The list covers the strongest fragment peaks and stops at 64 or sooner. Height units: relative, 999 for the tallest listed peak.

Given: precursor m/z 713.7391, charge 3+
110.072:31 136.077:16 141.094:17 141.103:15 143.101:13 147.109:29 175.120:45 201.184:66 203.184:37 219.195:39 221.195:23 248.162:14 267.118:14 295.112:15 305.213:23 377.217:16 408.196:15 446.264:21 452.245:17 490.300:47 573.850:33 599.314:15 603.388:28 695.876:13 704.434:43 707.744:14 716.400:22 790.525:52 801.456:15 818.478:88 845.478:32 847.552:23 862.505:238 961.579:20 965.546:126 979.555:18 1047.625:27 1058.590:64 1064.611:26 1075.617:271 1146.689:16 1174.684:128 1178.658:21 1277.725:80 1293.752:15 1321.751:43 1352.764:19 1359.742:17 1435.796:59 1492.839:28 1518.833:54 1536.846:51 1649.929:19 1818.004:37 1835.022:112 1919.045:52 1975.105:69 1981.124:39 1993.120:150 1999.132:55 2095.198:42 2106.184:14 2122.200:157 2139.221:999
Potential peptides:
1) RK(itraq8)GTDVNVFNTILTTR - secure, 99%
Modified residues: an iTRAQ 8-plex tag on K2 | Elemental formula: C86[13C]7H159N28[15N]O28 | Precursor error: -7.5 ppm | Matched intensity: 66% | Bond coverage: 10 of 15 | Protein match: Annexin A1 (ANXA1, P04083) | Residues: 213-228 | Measured neutral mass: 2138.195 Da
Peak assignments: 175.120 [y1]; 305.213 [intact tag]; 377.217 [y3]; 490.300 [y4]; 603.388 [y5]; 704.434 [y6]; 707.744 [p-H2O(3+)]; 801.456 [y7-NH3]; 818.478 [y7]; 845.478 [b5-NH3]; 862.505 [b5]; 961.579 [b6]; 965.546 [y8]; 1047.625 [a7]; 1058.590 [b7-NH3]; 1064.611 [y9]; 1075.617 [b7]; 1146.689 [a8]; 1174.684 [b8]; 1178.658 [y10]; 1277.725 [y11]; 1321.751 [b9]; 1435.796 [b10]; 1518.833 [b11-H2O]; 1536.846 [b11]; 1649.929 [b12]; 2139.221 [p]

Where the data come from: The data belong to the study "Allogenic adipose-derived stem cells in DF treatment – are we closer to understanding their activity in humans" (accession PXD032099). Source organism: Homo sapiens. Sample details: material: wound scraping; clinical group: neuropathic diabetic foot ulcer. Enzyme used for proteolysis: trypsin. The instrument was Q Exactive. Fragment peaks have been charge-reduced to 1+ wherever their charge could be determined.